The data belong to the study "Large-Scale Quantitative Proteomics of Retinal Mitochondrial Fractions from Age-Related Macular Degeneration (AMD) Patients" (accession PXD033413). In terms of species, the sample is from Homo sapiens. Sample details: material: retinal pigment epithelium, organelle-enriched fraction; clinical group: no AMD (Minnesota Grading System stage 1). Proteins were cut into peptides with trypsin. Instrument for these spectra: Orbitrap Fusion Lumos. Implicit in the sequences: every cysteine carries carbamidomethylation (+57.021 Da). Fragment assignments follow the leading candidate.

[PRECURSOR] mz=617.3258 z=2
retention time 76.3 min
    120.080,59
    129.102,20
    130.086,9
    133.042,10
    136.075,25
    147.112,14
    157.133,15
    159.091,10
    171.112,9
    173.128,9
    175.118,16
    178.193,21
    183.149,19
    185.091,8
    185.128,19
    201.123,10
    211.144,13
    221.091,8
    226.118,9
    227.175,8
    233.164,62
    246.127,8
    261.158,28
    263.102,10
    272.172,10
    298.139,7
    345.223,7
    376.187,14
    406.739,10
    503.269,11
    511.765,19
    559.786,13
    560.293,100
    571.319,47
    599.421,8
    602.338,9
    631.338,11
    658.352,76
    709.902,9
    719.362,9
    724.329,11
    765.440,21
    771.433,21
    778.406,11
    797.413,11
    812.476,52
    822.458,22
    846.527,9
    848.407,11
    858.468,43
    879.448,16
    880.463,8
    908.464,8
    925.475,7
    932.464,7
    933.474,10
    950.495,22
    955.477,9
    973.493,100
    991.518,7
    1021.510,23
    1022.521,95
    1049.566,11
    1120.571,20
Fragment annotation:
175.118: y1
345.223: y3
571.319: y5
658.352: y6
771.433: y7
858.468: y8
973.493: y9
1120.571: y10
261.158: b2
376.187: b3
955.477: y9-H2O
233.164: a2
298.139: int PEA
120.080: immonium F
Peptide call: LFDSLSPEAVR
Match confidence: near certain
Modifications: none | Monoisotopic mass: 1232.6401 Da | Error: -2.5 ppm | Share of listed intensity explained: 38% | Bond coverage: 8 of 10 | Protein: Retinaldehyde-binding protein 1 (RLBP1, P12271) | Protein positions: 127-137 | Precursor neutral mass: 1232.637 Da | Cleavage: one end was not made by the enzyme